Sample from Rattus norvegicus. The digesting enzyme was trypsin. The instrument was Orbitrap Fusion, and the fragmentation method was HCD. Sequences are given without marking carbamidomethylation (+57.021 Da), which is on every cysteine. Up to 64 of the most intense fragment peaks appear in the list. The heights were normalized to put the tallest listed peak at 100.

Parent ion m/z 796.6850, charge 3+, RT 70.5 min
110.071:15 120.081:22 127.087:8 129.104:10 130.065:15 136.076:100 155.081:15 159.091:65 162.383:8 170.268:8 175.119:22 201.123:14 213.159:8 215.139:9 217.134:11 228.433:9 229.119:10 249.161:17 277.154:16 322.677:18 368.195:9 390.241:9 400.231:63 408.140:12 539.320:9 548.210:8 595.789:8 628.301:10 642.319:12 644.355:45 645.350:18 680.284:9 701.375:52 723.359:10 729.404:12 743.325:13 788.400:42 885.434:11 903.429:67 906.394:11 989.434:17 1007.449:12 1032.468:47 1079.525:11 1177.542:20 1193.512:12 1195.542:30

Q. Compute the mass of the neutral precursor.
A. M = (m/z − 1.00728) × 3 = 2387.033 Da.

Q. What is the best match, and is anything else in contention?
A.
1) VEDQGVDYTWYEDSGPFPQR - very strong

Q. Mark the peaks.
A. 136.076: immonium Y, 903.429: y8, 159.091: immonium W, 400.231: y3, 701.375: y6, 1032.468: y9, 644.355: y5, 788.400: y7, 1195.542: y10, 175.119: y1, 120.081: immonium F, 1177.542: y10-H2O, 322.677: y5++, 989.434: b9-H2O, 155.081: int GP, 201.123: a2, 743.325: b7, 1193.512: b10, 408.140: int YED, 1007.449: b9, 906.394: b8, 885.434: y8-H2O, 229.119: b2, 628.301: b6, 127.087: int GP-CO

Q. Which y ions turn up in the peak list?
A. y1, y3, y5, y6, y7, y8, y9 and y10.

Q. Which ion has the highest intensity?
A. The identity of the m/z 136.076 peak is immonium Y: the immonium ion of tyrosine.

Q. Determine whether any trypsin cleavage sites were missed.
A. No.

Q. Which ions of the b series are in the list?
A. b2, b6, b7, b8, b9 and b10.